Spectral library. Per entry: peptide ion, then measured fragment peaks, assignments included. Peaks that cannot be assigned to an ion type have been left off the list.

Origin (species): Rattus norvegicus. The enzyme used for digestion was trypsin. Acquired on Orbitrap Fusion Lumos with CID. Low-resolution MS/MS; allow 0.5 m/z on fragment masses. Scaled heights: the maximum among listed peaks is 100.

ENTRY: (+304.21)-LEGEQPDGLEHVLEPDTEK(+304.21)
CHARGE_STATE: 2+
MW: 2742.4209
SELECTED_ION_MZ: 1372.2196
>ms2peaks
451.4, 9 y1
547.4, 12 b2
681.5, 39 y3
682.5, 13 y3 isotope
733.4, 17 b4
734.5, 8 b4 isotope
861.5, 44 b5
862.5, 20 b5 isotope
893.6, 100 y5
894.5, 57 y5 isotope
1004.6, 12 y6-H2O
1022.6, 15 y6
1023.5, 9 y6 isotope
1073.6, 92 b7
1074.6, 66 b7 isotope
1135.6, 28 y7
1136.7, 20 y7 isotope
1234.7, 14 y8
1235.7, 10 y8 isotope
1243.7, 7 b9
1509.8, 11 b11
1608.9, 12 b12
1670.9, 38 y12
1721.9, 10 b13
1833.9, 6 b14-NH3
1851.0, 24 b14
1865.9, 6 y14-NH3
1883.0, 9 y14
END
Probability: 0.99

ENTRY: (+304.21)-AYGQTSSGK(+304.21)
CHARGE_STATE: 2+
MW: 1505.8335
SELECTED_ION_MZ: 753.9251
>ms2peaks
348.4, 18 a1
376.3, 76 b1
451.4, 21 y1
508.4, 37 y2
511.4, 12 a2
539.4, 49 b2
595.4, 44 y3
596.4, 29 b3
682.4, 59 y4
724.4, 65 b4
725.3, 12 b4 isotope
745.2, 98 p-H2O²⁺
783.5, 58 y5
825.5, 33 b5
911.5, 15 y6
912.5, 26 b6
968.6, 78 y7
969.6, 25 y7 isotope
981.5, 13 b7-H2O
999.6, 19 b7
1131.6, 100 y8
1132.6, 27 y8 isotope
END
Probability: 0.99